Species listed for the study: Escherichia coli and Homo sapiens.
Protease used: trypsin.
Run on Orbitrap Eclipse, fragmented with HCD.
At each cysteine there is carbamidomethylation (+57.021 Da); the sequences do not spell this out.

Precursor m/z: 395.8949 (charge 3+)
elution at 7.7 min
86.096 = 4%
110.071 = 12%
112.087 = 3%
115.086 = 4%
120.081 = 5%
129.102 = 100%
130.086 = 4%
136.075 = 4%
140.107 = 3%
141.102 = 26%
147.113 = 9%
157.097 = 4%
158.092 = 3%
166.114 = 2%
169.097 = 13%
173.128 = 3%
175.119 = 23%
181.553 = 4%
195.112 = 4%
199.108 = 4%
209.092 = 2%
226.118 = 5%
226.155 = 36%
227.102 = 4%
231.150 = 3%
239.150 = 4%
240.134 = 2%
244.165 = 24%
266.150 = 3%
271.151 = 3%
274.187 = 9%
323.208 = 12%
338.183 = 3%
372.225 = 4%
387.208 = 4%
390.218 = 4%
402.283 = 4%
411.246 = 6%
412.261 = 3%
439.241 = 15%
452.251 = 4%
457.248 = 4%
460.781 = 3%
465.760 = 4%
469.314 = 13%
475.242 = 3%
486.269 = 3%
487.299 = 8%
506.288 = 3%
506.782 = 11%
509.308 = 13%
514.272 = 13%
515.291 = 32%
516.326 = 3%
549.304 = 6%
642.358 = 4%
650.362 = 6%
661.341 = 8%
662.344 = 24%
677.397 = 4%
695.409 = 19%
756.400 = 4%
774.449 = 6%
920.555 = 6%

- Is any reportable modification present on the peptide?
  No, none.

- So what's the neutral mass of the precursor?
  It comes to 1184.663 Da, via (m/z − 1.00728) × 3.

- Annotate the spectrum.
  a2 129.102, y8++ 515.291, y1 175.119, y8-NH3++ 506.782, y2 274.187, y3 402.283, y7++ 465.760, b2 157.097, y7-NH3++ 457.248, y6-H2O 756.400, p-NH3+++ 390.218, y1-NH3 158.092, R-NH3 immonium 112.087, b9++ 506.288, y4 516.326

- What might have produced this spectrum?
    GVVREENKVR: 0.99

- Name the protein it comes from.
  Mitotic interactor and substrate of PLK1 (MISP, Q8IVT2, Homo sapiens), residues 253 to 262.